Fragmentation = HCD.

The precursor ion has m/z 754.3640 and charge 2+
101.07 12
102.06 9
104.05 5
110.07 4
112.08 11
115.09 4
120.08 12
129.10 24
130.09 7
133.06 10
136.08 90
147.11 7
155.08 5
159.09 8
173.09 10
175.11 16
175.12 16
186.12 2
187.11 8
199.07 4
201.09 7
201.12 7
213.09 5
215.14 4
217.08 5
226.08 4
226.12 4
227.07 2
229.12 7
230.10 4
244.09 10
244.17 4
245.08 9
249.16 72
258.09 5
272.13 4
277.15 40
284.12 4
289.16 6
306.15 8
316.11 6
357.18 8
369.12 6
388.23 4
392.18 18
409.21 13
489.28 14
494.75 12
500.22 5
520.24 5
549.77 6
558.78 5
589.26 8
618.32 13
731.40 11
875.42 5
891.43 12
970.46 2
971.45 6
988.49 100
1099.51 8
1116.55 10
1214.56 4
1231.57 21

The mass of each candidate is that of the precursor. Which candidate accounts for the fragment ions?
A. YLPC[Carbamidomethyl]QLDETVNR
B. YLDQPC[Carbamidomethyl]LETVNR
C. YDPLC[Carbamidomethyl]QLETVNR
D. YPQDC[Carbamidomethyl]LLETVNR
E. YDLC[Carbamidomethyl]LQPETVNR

Answer: B, YLDQPC[Carbamidomethyl]LETVNR. Matched b and y ions: 7 for A, 15 for B, 6 for C, 6 for D and 8 for E.

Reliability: 0.99
Matched peaks: 101.07: Q immonium, 102.06: E immonium, 136.08: Y immonium, 175.12: y1, 201.12: int. TV, 226.12: int. QP, 229.12: int. LD, 230.10: int. PC[Carbamidomethyl]-28, 244.09: int. DQ, 249.16: a2, 258.09: int. PC[Carbamidomethyl], 272.13: y2-17, 277.15: b2, 289.16: y2, 357.18: int. LDQ, 388.23: y3, 392.18: b3, 489.28: y4, 494.75: y8^2+, 500.22: int. PC[Carbamidomethyl]LE, 520.24: b4, 549.77: y9-18^2+, 558.78: y9^2+, 618.32: y5, 731.40: y6, 891.43: y7, 971.45: y8-17, 988.49: y8, 1099.51: y9-17, 1116.55: y9, 1231.57: y10